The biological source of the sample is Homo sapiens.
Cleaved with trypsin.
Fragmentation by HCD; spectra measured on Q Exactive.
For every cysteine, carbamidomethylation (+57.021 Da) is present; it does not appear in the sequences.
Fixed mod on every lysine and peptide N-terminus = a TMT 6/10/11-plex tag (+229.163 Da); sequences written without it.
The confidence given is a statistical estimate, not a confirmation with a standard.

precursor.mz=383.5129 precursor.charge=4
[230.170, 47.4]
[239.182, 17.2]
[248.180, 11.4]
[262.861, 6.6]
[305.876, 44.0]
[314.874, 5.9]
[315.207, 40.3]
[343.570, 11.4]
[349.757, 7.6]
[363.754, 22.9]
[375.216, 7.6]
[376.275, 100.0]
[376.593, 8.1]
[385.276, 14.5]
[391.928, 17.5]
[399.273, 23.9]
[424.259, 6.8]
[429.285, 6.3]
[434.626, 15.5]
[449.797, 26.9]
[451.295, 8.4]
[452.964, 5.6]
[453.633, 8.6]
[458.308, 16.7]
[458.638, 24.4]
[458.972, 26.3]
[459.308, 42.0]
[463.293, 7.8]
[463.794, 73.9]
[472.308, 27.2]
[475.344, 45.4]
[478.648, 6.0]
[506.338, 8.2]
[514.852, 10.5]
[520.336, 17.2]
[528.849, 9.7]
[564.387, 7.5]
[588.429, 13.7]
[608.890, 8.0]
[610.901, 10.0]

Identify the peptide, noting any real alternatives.
RKAELVK, probable, 85% / something unlisted, unlikely, 15%

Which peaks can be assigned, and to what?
[(230.170, "tag ion"), (315.207, "b4 3+"), (363.754, "b2-NH3 2+"), (376.275, "y1"), (399.273, "b3-NH3 2+"), (463.794, "b4-NH3 2+"), (472.308, "b4 2+"), (475.344, "y2"), (520.336, "b5-NH3 2+"), (528.849, "b5 2+"), (588.429, "y3")]

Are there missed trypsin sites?
The chain stayed uncut after R1 and K2, which makes 2.

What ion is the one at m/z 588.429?
The ion y3 gives the peak at m/z 588.429; it corresponds to the last 3 residues (LVK), charge 1+.